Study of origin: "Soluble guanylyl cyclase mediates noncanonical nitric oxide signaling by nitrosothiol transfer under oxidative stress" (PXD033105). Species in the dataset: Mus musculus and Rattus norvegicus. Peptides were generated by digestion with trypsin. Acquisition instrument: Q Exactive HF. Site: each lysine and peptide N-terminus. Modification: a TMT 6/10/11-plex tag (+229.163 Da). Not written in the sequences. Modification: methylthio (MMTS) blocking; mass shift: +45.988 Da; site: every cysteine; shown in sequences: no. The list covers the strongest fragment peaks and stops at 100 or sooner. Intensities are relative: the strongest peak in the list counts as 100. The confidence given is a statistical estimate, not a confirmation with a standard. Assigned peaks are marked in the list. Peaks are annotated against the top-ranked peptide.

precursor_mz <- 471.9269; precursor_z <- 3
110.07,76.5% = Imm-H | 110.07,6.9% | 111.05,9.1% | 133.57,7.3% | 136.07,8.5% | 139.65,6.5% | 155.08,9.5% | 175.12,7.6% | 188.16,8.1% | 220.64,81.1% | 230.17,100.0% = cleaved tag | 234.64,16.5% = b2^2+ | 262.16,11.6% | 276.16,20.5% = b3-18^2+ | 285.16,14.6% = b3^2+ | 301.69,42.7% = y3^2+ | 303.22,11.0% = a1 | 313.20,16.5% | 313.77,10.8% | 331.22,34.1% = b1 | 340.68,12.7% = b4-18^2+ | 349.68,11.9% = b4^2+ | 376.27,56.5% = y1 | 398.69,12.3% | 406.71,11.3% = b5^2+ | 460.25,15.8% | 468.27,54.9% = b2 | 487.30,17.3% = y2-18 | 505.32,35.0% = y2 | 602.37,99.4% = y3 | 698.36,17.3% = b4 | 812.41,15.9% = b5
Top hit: THTENPEK (prob. 0.99)
Elemental formula: C55[13C]8H102N14[15N]2O20
Protein match: Golgi resident protein GCP60 (Acbd3, Q7TNY6)
Position in protein: 337-344
Species: Rattus norvegicus
Observed mass: 1412.759 Da
Order not fixed by the main ion series: none